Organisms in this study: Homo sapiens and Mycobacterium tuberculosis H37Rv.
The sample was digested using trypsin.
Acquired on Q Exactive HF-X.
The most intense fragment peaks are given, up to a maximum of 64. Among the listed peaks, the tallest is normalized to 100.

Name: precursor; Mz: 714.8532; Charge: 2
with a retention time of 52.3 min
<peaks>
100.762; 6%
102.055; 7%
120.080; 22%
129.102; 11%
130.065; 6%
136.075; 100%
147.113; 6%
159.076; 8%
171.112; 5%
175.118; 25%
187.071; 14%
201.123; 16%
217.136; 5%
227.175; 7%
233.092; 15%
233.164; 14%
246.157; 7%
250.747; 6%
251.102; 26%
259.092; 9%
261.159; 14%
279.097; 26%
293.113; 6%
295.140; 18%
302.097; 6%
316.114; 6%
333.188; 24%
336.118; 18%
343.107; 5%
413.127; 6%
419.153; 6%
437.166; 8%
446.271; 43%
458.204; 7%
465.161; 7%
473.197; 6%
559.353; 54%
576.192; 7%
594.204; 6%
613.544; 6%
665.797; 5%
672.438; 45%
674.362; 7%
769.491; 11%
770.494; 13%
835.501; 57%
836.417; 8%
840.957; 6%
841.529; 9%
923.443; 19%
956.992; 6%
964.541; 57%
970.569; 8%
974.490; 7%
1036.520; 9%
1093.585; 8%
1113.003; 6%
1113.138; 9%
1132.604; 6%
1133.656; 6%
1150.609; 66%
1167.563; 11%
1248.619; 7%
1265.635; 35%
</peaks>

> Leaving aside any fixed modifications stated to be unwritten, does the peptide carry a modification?
Yes, it is modified: deamidation on N2.

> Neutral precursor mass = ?
1427.692 Da, i.e. (m/z − 1.00728) × 2.

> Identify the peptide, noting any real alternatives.
YN[Deamidated]GEEYLILSAR (confident)

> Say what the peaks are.
m/z 102.055: imm. E
m/z 136.075: imm. Y
m/z 159.076: SA internal
m/z 175.118: y1
m/z 187.071: GE internal
m/z 201.123: LS internal
m/z 227.175: LI internal
m/z 246.157: y2
m/z 251.102: a2
m/z 259.092: EE internal
m/z 279.097: b2
m/z 293.113: EY internal
m/z 302.097: N[Deamidated]GE internal
m/z 316.114: GEE internal
m/z 333.188: y3
m/z 336.118: b3
m/z 437.166: a4
m/z 446.271: y4
m/z 465.161: b4
m/z 559.353: y5
m/z 576.192: b5-H2O
m/z 594.204: b5
m/z 672.438: y6
m/z 835.501: y7
m/z 964.541: y8
m/z 1093.585: y9
m/z 1132.604: y10-H2O
m/z 1150.609: y10
m/z 1265.635: y11